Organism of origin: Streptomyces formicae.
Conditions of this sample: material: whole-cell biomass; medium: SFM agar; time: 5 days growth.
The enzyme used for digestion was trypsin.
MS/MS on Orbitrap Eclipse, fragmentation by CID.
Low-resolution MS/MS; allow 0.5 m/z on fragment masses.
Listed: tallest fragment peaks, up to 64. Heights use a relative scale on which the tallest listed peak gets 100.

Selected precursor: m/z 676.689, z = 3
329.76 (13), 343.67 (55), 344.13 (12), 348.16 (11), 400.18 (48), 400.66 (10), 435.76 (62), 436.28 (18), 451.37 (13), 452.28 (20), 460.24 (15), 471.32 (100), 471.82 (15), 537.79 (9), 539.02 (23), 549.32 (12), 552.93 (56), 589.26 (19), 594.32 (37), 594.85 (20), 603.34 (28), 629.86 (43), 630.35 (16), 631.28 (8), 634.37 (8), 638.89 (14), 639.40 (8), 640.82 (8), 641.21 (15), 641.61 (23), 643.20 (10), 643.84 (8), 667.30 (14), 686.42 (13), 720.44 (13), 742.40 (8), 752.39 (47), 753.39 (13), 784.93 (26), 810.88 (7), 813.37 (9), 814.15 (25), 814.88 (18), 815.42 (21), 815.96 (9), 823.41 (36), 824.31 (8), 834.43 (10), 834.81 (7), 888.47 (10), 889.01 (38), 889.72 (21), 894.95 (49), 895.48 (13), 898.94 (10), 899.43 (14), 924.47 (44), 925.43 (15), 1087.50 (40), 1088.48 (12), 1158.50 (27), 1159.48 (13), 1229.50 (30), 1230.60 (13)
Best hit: (+304.21)-FPHLAAYTAYEVEGR - 99%
Molecular formula: C88[13C]7H139N21[15N]2O26; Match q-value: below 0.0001; Organism: Streptomyces formicae; Precursor neutral mass: 2027.045 Da; Order not fixed by the main ion series: G14-R15
Annotated peaks: 460.24 -> y4, 589.26 -> y5, 752.39 -> y6, 823.41 -> y7, 924.47 -> y8, 1087.50 -> y9, 1158.50 -> y10, 1229.50 -> y11, 452.28 -> b1, 549.32 -> b2, 686.42 -> b3, 343.67 -> b3^2, 400.18 -> b4^2, 435.76 -> b5^2, 471.32 -> b6^2, 552.93 -> b7^2, 603.34 -> b8^2, 638.89 -> b9^2, 720.44 -> b10^2, 784.93 -> b11^2, 834.43 -> b12^2, 899.43 -> b13^2, 594.32 -> b8-H2O^2, 629.86 -> b9-H2O^2, 753.39 -> y6 iso1, 824.31 -> y7 iso1, 925.43 -> y8 iso1, 1088.48 -> y9 iso1, 1159.48 -> y10 iso1, 1230.60 -> y11 iso1